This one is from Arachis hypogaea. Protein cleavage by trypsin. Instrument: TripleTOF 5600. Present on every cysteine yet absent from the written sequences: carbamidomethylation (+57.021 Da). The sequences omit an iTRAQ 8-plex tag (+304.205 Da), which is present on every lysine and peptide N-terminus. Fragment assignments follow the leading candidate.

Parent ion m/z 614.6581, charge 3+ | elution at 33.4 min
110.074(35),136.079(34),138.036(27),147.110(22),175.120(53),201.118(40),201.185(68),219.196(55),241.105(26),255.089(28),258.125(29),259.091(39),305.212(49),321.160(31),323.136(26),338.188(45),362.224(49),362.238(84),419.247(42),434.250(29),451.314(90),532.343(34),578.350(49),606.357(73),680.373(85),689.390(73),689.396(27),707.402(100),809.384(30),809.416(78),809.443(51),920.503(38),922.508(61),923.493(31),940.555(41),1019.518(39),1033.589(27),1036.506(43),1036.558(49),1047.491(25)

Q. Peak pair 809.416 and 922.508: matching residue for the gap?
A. Here the gap is 113.092, a match for leucine or isoleucine (L/I) with its residue mass of 113.084.

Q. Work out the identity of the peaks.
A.
- b4, 707.40
- y5, 680.37
- b1, 362.24
- y6, 809.42
- b4-H2O, 689.39
- b3, 606.36
- y7, 922.51
- y1, 175.12
- whole tag, 305.21
- y8, 1036.56
- a3, 578.35
- y2, 338.19
- y8-NH3, 1019.52
- b6, 920.50
- immonium Y, 136.08
- y2-NH3, 321.16
- b7, 1033.59

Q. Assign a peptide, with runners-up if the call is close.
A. GPFTVNIEQTIYR [99%]

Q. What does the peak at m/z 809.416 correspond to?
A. m/z 809.416 is y6: the last 6 residues (EQTIYR), charge 1+.